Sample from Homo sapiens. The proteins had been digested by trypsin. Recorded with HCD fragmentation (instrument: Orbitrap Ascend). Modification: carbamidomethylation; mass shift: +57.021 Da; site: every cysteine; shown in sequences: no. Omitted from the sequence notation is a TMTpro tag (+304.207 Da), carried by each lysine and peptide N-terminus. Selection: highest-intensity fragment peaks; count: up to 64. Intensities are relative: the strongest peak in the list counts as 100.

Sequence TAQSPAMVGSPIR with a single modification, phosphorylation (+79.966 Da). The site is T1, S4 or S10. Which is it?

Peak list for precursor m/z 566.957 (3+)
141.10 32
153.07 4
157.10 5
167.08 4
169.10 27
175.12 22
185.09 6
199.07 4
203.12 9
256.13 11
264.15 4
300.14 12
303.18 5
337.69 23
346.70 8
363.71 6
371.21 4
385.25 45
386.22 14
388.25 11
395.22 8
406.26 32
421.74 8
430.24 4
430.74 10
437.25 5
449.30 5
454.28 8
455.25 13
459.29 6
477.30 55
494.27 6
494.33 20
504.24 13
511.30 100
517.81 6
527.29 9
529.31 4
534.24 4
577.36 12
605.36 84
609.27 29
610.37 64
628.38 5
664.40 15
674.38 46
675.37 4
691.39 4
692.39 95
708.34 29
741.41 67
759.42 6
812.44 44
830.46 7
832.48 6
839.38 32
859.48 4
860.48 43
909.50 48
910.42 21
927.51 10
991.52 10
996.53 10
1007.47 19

The peptide is TAQSPAMVGS[Phospho]PIR; the site is S10. b4 at 692.39, y7 at 839.38 and b6 at 860.48 will fit S10 but will not fit S4. Fits S10, not T1: b2 at 477.30, b3 at 605.36 and b4 at 692.39.

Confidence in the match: 99%
Explained peaks: 141.10 -> internal-PA-28, 157.10 -> internal-VG, 167.08 -> internal-SP-18, 169.10 -> internal-PA, 175.12 -> y1, 185.09 -> internal-SP, 256.13 -> internal-SPA, 300.14 -> internal-PAM, 371.21 -> y7-98(2+), 385.25 -> y3, 406.26 -> b1, 449.30 -> a2, 454.28 -> y4-98, 455.25 -> y9-98(2+), 459.29 -> b2-18, 477.30 -> b2, 504.24 -> y9(2+), 511.30 -> y5-98, 534.24 -> y4-18, 577.36 -> a3, 605.36 -> b3, 609.27 -> y5, 610.37 -> y6-98, 664.40 -> a4, 674.38 -> b4-18, 692.39 -> b4, 708.34 -> y6, 741.41 -> y7-98, 812.44 -> y8-98, 832.48 -> a6, 839.38 -> y7, 860.48 -> b6, 909.50 -> y9-98, 910.42 -> y8, 991.52 -> b7, 996.53 -> y10-98, 1007.47 -> y9